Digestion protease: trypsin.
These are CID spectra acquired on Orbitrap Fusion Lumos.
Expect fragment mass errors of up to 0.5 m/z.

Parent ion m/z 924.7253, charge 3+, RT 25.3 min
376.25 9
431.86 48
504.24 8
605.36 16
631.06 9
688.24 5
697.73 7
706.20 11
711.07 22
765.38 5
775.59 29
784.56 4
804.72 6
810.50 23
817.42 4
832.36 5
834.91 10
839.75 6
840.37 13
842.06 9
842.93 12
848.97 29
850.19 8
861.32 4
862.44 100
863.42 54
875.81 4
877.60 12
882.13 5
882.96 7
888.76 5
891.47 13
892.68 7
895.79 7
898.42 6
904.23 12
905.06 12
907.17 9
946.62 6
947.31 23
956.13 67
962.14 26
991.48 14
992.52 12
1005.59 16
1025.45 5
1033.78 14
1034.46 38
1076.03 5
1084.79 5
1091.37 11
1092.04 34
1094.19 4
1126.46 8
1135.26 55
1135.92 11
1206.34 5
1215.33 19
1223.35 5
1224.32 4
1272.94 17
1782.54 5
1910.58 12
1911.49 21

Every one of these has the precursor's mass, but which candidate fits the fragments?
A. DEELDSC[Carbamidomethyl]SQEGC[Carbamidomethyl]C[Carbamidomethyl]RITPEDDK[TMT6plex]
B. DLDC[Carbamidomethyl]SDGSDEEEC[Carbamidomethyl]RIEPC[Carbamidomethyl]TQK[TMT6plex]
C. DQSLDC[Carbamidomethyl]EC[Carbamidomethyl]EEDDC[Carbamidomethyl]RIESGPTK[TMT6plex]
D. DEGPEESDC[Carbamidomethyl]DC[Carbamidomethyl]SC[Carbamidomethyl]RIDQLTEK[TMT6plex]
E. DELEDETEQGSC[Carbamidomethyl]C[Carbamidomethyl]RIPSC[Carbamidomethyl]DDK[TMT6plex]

B fits best.

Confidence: 0.99
Marked peaks: {"376.25": "y1", "605.36": "y3", "765.38": "y4", "862.44": "y5", "431.86": "y5++", "991.48": "y6", "631.06": "y8++", "711.07": "y9++", "775.59": "y10++", "840.37": "y11++", "904.23": "y12++", "962.14": "y13++", "1005.59": "y14++", "1034.46": "y15++", "1091.37": "y16++", "1215.33": "y18++", "810.50": "y18+++", "1272.94": "y19++", "848.97": "y19+++", "706.20": "b6", "1094.19": "b10", "1223.35": "b11", "834.91": "b14++", "891.47": "b15++", "1910.58": "b16", "956.13": "b16++", "1084.79": "b18++", "688.24": "b6-H2O", "832.36": "b8-H2O", "1135.26": "y17++ or b19++", "863.42": "y5 isotope", "1224.32": "b11 isotope"}